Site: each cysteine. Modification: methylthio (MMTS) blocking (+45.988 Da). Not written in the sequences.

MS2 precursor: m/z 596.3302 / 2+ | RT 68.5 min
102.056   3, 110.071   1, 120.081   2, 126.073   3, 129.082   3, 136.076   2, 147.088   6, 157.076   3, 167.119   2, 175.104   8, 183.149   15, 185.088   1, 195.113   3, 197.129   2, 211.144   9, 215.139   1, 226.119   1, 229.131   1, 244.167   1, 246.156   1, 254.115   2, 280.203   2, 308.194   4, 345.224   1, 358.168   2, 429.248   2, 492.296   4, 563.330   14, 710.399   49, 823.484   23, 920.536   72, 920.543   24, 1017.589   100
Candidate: SSPPIFAFVAR
Confidence: 99%
Formula: C57H86N14O14 | Precursor error: +0.9 ppm | Bond coverage: 8 of 10 | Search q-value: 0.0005 | Specificity: one end was not made by the enzyme | Residues the ladder does not order: A10-R11
Labelled peaks:
m/z 120.081: Imm-F
m/z 167.119: int. PP-CO
m/z 183.149: int. PI-CO
m/z 195.113: int. PP
m/z 211.144: int. PI
m/z 229.131: y2-NH3+
m/z 246.156: y2+
m/z 254.115: b3-H2O+
m/z 345.224: y3+
m/z 429.248: int. PIFA
m/z 492.296: y4+
m/z 563.330: y5+
m/z 710.399: y6+
m/z 823.484: y7+
m/z 920.536: y8+
m/z 1017.589: y9+

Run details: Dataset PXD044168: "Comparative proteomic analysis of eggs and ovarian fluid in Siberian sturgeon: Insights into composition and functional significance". The sample under study is from Acipenser baerii. The proteins were cleaved with trypsin. Instrument = Orbitrap Exploris 480.